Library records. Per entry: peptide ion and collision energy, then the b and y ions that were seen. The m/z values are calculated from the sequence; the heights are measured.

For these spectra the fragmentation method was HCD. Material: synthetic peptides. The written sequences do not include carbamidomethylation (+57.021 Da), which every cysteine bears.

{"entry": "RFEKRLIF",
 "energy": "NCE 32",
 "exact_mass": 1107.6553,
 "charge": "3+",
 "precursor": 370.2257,
 "ions": [[166.086, 59, "y1"], [304.177, 16, "b2"], [359.211, 100, "b5²⁺"], [415.753, 32, "b6²⁺"], [433.219, 11, "b3"], [472.295, 6, "b7²⁺"], [548.355, 5, "y4"], [561.314, 6, "b4"], [676.450, 3, "y5"]]}

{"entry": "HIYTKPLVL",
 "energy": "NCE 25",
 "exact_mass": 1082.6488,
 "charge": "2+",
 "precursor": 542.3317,
 "ions": [[132.102, 3, "y1"], [231.170, 9, "y2"], [251.150, 73, "b2"], [370.708, 2, "b6²⁺"], [414.214, 6, "b3"], [427.250, 19, "b7²⁺"], [441.307, 15, "y4"], [473.802, 2, "y8²⁺"], [476.784, 100, "b8²⁺"], [515.261, 4, "b4"], [569.402, 5, "y5"], [643.356, 10, "b5"], [670.450, 7, "y6"], [833.513, 88, "y7"], [853.493, 9, "b7"], [946.597, 22, "y8"], [952.561, 1, "b8"]]}

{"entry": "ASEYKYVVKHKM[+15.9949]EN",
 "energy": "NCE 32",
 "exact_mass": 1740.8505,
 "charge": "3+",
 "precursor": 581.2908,
 "ions": [[133.061, 35, "y1"], [159.076, 61, "b2"], [262.103, 6, "y2"], [288.119, 23, "b3"], [337.650, 58, "y5²⁺"], [401.697, 19, "y6²⁺"], [409.139, 16, "y3"], [421.208, 6, "b7²⁺"], [451.182, 10, "b4"], [451.232, 10, "y7²⁺"], [500.766, 6, "y8²⁺"], [537.234, 29, "y4"], [579.277, 10, "b5"], [582.298, 42, "y9²⁺"], [603.319, 10, "b10²⁺"], [646.345, 58, "y10²⁺"], [667.367, 19, "b11²⁺"], [674.293, 77, "y5"], [727.877, 100, "y11²⁺"], [740.884, 6, "b12²⁺"], [742.341, 29, "b6"], [792.398, 74, "y12²⁺"], [802.388, 39, "y6"], [805.406, 13, "b13²⁺"], [835.914, 52, "y13²⁺"], [841.409, 42, "b7"], [901.456, 23, "y7"], [940.477, 26, "b8"], [1000.524, 13, "y8"], [1068.572, 3, "b9"], [1163.588, 10, "y9"]]}

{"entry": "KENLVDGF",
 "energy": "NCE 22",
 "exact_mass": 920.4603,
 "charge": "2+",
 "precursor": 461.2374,
 "ions": [[166.086, 65, "y1"], [223.108, 57, "y2"], [258.145, 4, "b2"], [292.674, 7, "b5²⁺"], [338.135, 42, "y3"], [350.187, 5, "b6²⁺"], [372.188, 7, "b3"], [378.698, 3, "b7²⁺"], [437.203, 12, "y4"], [485.272, 45, "b4"], [550.287, 3, "y5"], [584.340, 100, "b5"], [664.330, 3, "y6"], [699.367, 65, "b6"], [756.389, 64, "b7"]]}

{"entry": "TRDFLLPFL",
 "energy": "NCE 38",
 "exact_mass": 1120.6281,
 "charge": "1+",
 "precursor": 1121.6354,
 "ions": [[258.156, 28, "b2"], [279.170, 48, "y2"], [373.183, 100, "b3"], [376.223, 54, "y3"], [489.307, 11, "y4"], [520.251, 41, "b4"], [633.336, 74, "b5"], [746.420, 48, "b6"], [990.541, 7, "b8"], [1020.588, 11, "y8"]]}

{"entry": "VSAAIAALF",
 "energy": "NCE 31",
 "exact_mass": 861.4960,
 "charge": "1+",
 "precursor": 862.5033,
 "ions": [[187.108, 7, "b2"], [258.145, 25, "b3"], [279.170, 15, "y2"], [329.182, 100, "b4"], [421.245, 3, "y4"], [442.266, 39, "b5"], [513.303, 69, "b6"], [534.329, 3, "y5"], [584.340, 70, "b7"], [697.424, 7, "b8"]]}

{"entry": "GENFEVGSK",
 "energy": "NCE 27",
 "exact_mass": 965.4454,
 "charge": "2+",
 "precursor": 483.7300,
 "ions": [[147.113, 7, "y1"], [187.071, 93, "b2"], [234.145, 9, "y2"], [291.166, 62, "y3"], [301.114, 22, "b3"], [333.676, 4, "y6²⁺"], [390.235, 52, "y4"], [390.698, 17, "y7²⁺"], [448.183, 5, "b4"], [519.277, 49, "y5"], [577.225, 2, "b5"], [666.346, 45, "y6"], [780.389, 100, "y7"]]}

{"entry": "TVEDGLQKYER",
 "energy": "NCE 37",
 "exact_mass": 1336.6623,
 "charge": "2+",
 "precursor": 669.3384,
 "ions": [[175.119, 45, "y1"], [201.123, 56, "b2"], [304.162, 13, "y2"], [330.166, 4, "b3"], [362.193, 2, "y5²⁺"], [418.735, 3, "y6²⁺"], [445.193, 1, "b4"], [447.246, 15, "y7²⁺"], [467.225, 39, "y3"], [502.214, 2, "b5"], [504.759, 10, "y8²⁺"], [569.280, 14, "y9²⁺"], [595.320, 47, "y4"], [618.815, 4, "y10²⁺"], [723.378, 48, "y5"], [836.462, 13, "y6"], [893.484, 90, "y7"], [1008.511, 57, "y8"], [1137.553, 100, "y9"], [1236.622, 3, "y10"]]}

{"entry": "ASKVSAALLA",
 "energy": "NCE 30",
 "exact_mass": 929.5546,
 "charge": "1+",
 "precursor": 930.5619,
 "ions": [[287.171, 20, "b3"], [386.240, 71, "b4"], [473.272, 30, "b5"], [544.309, 37, "b6"], [615.346, 73, "b7"], [728.430, 100, "b8"], [841.514, 69, "b9"]]}

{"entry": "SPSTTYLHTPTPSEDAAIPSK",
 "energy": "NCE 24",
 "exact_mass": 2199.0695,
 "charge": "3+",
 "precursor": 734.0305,
 "ions": [[147.113, 9, "y1"], [185.092, 57, "b2"], [234.145, 3, "y2"], [272.124, 14, "b3"], [331.198, 100, "y3"], [373.172, 8, "b4"], [444.217, 9, "b8²⁺"], [444.282, 7, "y4"], [474.219, 8, "b5"], [494.740, 34, "b9²⁺"], [507.759, 71, "y10²⁺"], [515.319, 4, "y5"], [558.283, 2, "y11²⁺"], [586.356, 10, "y6"], [593.791, 36, "b11²⁺"], [606.809, 30, "y12²⁺"], [637.283, 4, "b6"], [642.317, 4, "b12²⁺"], [657.333, 19, "y13²⁺"], [685.833, 4, "b13²⁺"], [701.383, 10, "y7"], [725.862, 16, "y14²⁺"], [750.367, 10, "b7"], [782.404, 10, "y15²⁺"], [807.868, 8, "b15²⁺"], [830.425, 7, "y8"], [843.386, 11, "b16²⁺"], [863.936, 24, "y16²⁺"], [878.905, 17, "b17²⁺"], [887.426, 5, "b8"], [914.460, 36, "y17²⁺"], [917.457, 9, "y9"], [935.447, 12, "b18²⁺"], [964.984, 24, "y18²⁺"], [988.473, 26, "b9"], [1008.500, 70, "y19²⁺"], [1014.510, 61, "y10"], [1115.558, 4, "y11"], [1186.574, 20, "b11"], [1212.611, 37, "y12"], [1313.658, 6, "y13"], [1685.765, 3, "b16"]]}

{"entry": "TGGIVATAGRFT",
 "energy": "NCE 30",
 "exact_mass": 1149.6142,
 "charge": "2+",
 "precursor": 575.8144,
 "ions": [[120.066, 2, "y1"], [159.076, 8, "b2"], [216.098, 52, "b3"], [267.134, 3, "y2"], [329.182, 50, "b4"], [423.235, 2, "y3"], [428.250, 14, "b5"], [442.751, 2, "b10²⁺"], [480.257, 17, "y4"], [499.287, 4, "b6"], [516.285, 1, "b11²⁺"], [551.294, 22, "y5"], [652.341, 54, "y6"], [723.378, 100, "y7"], [822.447, 94, "y8"], [884.495, 2, "b10"], [935.531, 3, "y9"], [992.552, 5, "y10"], [1049.574, 2, "y11"]]}